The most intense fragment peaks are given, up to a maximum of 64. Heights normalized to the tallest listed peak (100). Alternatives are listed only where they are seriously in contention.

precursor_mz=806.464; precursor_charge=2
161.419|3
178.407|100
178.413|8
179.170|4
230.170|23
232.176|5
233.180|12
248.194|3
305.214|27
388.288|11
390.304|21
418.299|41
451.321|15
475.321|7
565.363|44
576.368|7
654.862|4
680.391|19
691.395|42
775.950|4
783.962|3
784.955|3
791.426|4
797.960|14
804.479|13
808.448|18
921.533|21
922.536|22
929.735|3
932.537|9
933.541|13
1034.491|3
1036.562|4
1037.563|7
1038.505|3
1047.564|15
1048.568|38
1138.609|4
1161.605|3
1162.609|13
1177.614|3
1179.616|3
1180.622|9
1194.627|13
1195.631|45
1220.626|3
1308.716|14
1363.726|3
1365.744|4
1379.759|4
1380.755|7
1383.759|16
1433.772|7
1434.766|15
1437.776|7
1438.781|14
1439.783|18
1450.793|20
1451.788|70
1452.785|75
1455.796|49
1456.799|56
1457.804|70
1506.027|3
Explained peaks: 451.321: y1+ | 565.363: y2+ | 680.391: y3+ | 808.448: y4+ | 921.533: y5+ | 1036.562: y6+ | 1194.627: y8+ | 418.299: b1+ | 475.321: b2+ | 576.368: b3+ | 691.395: b4+ | 804.479: b5+ | 932.537: b6+ | 1047.564: b7+ | 1161.605: b8+ | 791.426: y4-NH3+ | 390.304: a1+ | 305.214: intact tag | 922.536: y5+ M+1
Proposed peptide: (+304.21)-IGTDIQDNK(+304.21) (prob. 99%)
PTMs: a TMTpro tag on the N-terminus and a TMTpro tag on K9; Formula: C57[13C]14H120N14[15N]4O23; Theoretical neutral mass: 1610.9125 Da; Matched intensity: 30%; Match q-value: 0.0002; Observed mass: 1610.913 Da; Stretches of unproven order: none

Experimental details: The sample is from Homo sapiens. The sample: strain: HCT116; material: cell lysate; extract: soluble fraction after 48-58 °C heat gradient; multiplexed treatments: water control, O-acetyl-ADP-ribose, ADP-ribose, nicotinamide, NAD, AMP (1 mM each). enzyme=trypsin. MS/MS on Orbitrap Fusion Lumos, fragmentation by HCD.